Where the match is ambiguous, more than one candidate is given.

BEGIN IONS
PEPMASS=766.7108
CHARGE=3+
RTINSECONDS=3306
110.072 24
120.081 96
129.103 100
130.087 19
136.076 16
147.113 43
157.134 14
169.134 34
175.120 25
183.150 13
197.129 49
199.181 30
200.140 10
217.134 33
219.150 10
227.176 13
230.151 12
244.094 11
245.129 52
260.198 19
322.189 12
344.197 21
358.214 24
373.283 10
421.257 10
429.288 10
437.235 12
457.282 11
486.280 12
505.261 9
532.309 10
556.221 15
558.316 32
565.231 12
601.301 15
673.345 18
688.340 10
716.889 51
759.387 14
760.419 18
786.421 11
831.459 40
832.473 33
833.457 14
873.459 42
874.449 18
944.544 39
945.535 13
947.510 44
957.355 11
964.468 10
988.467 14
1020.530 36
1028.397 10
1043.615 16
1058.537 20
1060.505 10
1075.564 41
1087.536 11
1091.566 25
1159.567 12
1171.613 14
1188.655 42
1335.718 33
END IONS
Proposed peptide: ILTKFDDMNEAFSLDHVFR
Assignment confidence: 0.99
PTMs: none; Monoisotopic mass: 2297.1151 Da; Precursor mass error: -1.9 ppm; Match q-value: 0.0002; Neutral mass: 2297.111 Da; Stretches of unproven order: T3-E10
Peak labels: 110.072 -> immonium H; 120.081 -> immonium F; 175.120 -> y1; 199.181 -> a2; 227.176 -> b2; 322.189 -> y2; 421.257 -> y3; 437.235 -> y7(2+); 558.316 -> y4; 673.345 -> y5; 786.421 -> y6; 873.459 -> y7; 1020.530 -> y8; 1091.566 -> y9
Likely also present: VPFLQDSATAELLK [z=2] - 147.113 -> y1; 197.129 -> b2; 260.198 -> y2; 344.197 -> b3; 373.283 -> y3; 457.282 -> b4; 947.510 -> y9; 1075.564 -> y10; 1159.567 -> b11; 1188.655 -> y11; 1335.718 -> y12

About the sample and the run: The sample comes from Triticum aestivum. Experimental condition: material: protoplasts; genotype: transient expression of TaSGT1-GFP; treatment: bait TaSGT1-GFP; time: 16 h after transfection; extract: immunoprecipitation eluate. The peptides come from proteins digested with trypsin. Acquired with HCD fragmentation.